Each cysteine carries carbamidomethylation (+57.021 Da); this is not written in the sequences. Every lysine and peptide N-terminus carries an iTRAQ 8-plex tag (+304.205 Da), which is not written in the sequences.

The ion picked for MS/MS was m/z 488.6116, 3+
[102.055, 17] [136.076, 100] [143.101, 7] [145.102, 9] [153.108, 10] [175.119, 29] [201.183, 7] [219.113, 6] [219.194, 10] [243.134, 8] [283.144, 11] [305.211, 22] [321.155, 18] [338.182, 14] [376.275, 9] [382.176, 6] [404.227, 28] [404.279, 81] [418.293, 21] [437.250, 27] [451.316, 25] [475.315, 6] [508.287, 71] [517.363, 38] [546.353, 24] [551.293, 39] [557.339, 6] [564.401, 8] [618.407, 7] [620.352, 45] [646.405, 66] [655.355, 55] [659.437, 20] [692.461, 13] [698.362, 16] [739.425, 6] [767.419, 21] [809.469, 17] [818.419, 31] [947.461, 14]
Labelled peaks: 175.119 y1, 338.182 y2, 437.250 y3, 508.287 y4, 655.355 y5, 818.419 y6, 947.461 y7, 404.279 b1, 517.363 b2, 646.405 b3, 809.469 b4, 321.155 y2-NH3, 618.407 a3, 219.113 internal FA, 243.134 internal LE, 382.176 internal YFA, 102.055 E immonium, 136.076 Y immonium, 305.211 whole tag
Candidate peptides:
#1 VLEYFAVYR (99%)
Modified residues: only the fixed ones; Elemental formula: C64[13C]7H106N15[15N]O17; Precursor mass error: +0.2 ppm; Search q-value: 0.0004; Protein: Uncharacterized protein (PHATRDRAFT_46303, B7G0S2); Precursor neutral mass: 1462.813 Da

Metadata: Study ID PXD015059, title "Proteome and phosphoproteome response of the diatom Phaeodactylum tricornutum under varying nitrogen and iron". Biological source: Phaeodactylum tricornutum. Experimental condition: material: cells. The digestion used trypsin. Run on LTQ Orbitrap Velos.